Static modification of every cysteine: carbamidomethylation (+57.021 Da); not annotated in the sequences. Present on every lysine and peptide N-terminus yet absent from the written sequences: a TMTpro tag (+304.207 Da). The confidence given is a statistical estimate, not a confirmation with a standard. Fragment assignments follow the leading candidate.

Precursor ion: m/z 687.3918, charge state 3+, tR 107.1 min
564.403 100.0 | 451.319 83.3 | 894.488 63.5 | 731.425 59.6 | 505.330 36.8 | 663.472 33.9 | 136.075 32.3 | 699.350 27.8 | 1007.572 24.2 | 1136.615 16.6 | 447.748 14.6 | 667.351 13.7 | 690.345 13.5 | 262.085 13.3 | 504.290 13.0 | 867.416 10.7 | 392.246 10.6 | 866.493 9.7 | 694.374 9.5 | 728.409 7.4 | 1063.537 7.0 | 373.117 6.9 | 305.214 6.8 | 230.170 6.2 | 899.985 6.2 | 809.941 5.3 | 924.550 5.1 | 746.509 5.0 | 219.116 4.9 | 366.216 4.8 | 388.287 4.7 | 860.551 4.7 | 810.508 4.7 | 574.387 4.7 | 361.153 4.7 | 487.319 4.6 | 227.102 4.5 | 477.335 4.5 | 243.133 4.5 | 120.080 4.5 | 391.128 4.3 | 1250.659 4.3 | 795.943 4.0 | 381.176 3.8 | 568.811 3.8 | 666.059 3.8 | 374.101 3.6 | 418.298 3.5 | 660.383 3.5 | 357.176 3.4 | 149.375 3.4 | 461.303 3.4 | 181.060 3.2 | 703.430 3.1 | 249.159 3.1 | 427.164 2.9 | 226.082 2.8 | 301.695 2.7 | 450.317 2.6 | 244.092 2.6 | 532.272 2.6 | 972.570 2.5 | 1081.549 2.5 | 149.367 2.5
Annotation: y1 +K 451.319 | y2 +I 564.403 | y3 +V 663.472 | y4 +M[Oxidation] 810.508 | y5 +N 924.550 | b1 +S 392.246 | b2 +L 505.330 | b4 +PE 731.425 | b5 +Y 894.488 | b6 +L 1007.572 | b7 +E 1136.615 | b8 +N 1250.659 | y4-CH4SO 746.509 | y5-CH4SO 860.551 | b2-H2O 487.319 | a2 477.335 | a3 574.387 | a4 703.430 | a5 866.493 | parent-CH4SO³⁺ 666.059 | internal EN-H2O 226.082 | internal PE 227.102 | internal LE 243.133 | internal EN 244.092 | internal NM[Oxidation] 262.085 | internal LEN 357.176 | internal NM[Oxidation]V 361.153 | internal ENM[Oxidation]-H2O 373.117 | internal ENM[Oxidation] 391.128 | imm Y 136.075 | tag ion 305.214
Matches:
* SLPEYLENM[Oxidation]VIK (99%)
Calculated monoisotopic mass: 2059.1521 Da
Matched intensity: 73%
Cleavages seen: 10 of 11
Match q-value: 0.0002
Protein match: THO complex subunit 1 (THOC1, Q96FV9)
Residues: 517-528
Protein's organism: Homo sapiens
Observed mass: 2059.154 Da

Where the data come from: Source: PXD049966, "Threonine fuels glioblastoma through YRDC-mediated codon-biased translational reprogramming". The sample was prepared from Homo sapiens. The sample: strain: GSC456; material: glioblastoma stem cells; health: glioblastoma; fraction: 04. Proteolysis: trypsin. The measurements used Orbitrap Fusion Lumos as the mass spectrometer and HCD for fragmentation.